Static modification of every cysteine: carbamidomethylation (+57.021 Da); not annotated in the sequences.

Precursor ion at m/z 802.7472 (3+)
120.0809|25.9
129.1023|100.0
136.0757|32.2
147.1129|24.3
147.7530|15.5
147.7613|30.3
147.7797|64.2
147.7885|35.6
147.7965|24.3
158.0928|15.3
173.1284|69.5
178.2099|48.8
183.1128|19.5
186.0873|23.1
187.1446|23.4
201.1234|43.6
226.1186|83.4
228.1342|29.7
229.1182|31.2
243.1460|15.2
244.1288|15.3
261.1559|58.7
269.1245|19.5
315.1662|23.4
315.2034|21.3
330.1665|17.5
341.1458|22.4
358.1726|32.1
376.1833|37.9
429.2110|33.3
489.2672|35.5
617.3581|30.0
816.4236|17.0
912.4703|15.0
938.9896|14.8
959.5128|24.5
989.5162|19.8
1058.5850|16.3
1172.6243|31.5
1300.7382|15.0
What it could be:
  [Acetyl]-SLN[Deamidated]ATIDAYNKNVDNIKIDNK (prob. 0.85)
  [Acetyl]-SLNATIDAYNKNVDNIKIDNK via the M+1 peak (prob. 0.15)
Either deamidation, or the instrument picked a heavier isotope.
Modified residues: acetylation on the N-terminus and deamidation on N3 | Formula: C103H168N28O38 | Calculated monoisotopic mass: 2405.2074 Da | Precursor error: +5.1 ppm | Share of listed intensity explained: 43% | Order not shown by the fragments: S1-A4, I6-N10, D14-I16
Fragment assignments (best match):
y1-H2O	129.1023
Y immonium	136.0757
y1	147.1129
y2-H2O	243.1460
y2-NH3	244.1288
y2	261.1559
a3	330.1665
y3-H2O	358.1726
y3	376.1833
y4	489.2672
y5	617.3581
y14-NH3^2	816.4236
y16^2	938.9896
y8	959.5128
y17^2	989.5162
y9	1058.5850
y10	1172.6243
y11	1300.7382

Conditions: The sample material stems from Borreliella burgdorferi. Recorded for this sample: run type: fraction series; strain: B31-5A4; extract: total proteome, high pH reversed-phase fractionation; fraction: fraction 4.